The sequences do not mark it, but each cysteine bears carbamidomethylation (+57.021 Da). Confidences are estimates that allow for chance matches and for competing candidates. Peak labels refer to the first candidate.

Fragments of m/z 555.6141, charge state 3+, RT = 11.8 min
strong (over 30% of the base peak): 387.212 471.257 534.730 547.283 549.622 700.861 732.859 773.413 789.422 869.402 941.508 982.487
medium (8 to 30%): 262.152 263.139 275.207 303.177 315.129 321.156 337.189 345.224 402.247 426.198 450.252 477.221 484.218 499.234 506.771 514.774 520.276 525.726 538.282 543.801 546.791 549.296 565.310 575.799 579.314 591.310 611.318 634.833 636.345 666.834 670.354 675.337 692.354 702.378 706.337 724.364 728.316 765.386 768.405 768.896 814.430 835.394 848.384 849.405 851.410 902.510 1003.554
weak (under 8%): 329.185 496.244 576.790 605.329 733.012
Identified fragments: 345.224 [y3], 789.422 [y7], 902.510 [y8], 1003.554 [y9], 575.799 [y10²⁺], 611.318 [y11²⁺], 732.859 [y13²⁺], 543.801 [y10-CH4SO²⁺], 579.314 [y11-CH4SO²⁺], 666.834 [y12-NH3²⁺], 700.861 [y13-CH4SO²⁺], 426.198 [b4-H2O]
Suggested sequence: TVDQAM[Oxidation]TISNKDVAR
Chance of being right: 99%
Elemental formula: C67H117N21O26S | Precursor mass error: +0.3 ppm | Bonds covered: 7 of 14 | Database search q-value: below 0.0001 | Precursor neutral mass: 1663.820 Da | Residues whose order the peaks leave open: T1-V2, D3-Q4, S9-D12, V13-R15

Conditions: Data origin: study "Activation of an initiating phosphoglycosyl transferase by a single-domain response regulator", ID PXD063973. Sampled organism(s): Myxococcus xanthus DK 1622. Recorded for this sample: strain: DK1622 background; material: cells. Enzyme: trypsin. Instrument: Orbitrap Exploris 480, HCD.